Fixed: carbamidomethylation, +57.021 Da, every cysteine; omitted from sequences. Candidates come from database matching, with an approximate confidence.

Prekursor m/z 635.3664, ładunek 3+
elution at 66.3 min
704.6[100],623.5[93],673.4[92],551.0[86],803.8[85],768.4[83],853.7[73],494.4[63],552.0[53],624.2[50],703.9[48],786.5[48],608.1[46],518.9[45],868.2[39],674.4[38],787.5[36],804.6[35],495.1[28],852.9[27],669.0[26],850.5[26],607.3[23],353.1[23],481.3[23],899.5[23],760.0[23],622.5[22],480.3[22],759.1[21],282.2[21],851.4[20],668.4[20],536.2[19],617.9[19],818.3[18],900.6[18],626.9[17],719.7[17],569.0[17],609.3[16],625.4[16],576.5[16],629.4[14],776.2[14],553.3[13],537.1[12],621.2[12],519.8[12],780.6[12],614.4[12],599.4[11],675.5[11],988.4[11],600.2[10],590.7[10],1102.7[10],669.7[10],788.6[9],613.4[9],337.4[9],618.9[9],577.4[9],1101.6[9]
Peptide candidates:
#1 QAVAQAALDHILPQLTSK (almost certain, 99%)
Modified residues: none
Calculated monoisotopic mass: 1903.0527 Da
Mass error: +12.9 ppm
Share of listed intensity explained: 39%
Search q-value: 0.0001
Precursor neutral mass: 1903.077 Da
Marked peaks: 673.4 = y(6), 551.0 = b(11)-H2O^2, 803.8 = y(15)^2, 494.4 = b(10)-H2O^2, 703.9 = y(13)^2, 786.5 = y(7), 518.9 = y(9)^2, 674.4 = y(6) isotope, 852.9 = y(16)^2, 353.1 = b(4)-NH3, 481.3 = b(5)-NH3, 899.5 = y(8), 480.3 = b(5)-H2O, 282.2 = b(3)-NH3, 668.4 = y(12)^2, 536.2 = y(15)^3, 576.5 = y(10)^2 or y(5), 629.4 = p-H2O^3, 337.4 = y(6)^2

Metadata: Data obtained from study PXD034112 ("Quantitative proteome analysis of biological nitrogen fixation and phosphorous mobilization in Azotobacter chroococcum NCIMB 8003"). Recorded for this sample: organism: Azotobacter chroococcum; strain: NCIMB 8003; material: cells. Proteolysis: trypsin. Spectra from Orbitrap Fusion, fragmentation method CID. Fragment m/z values are accurate only to about 0.5.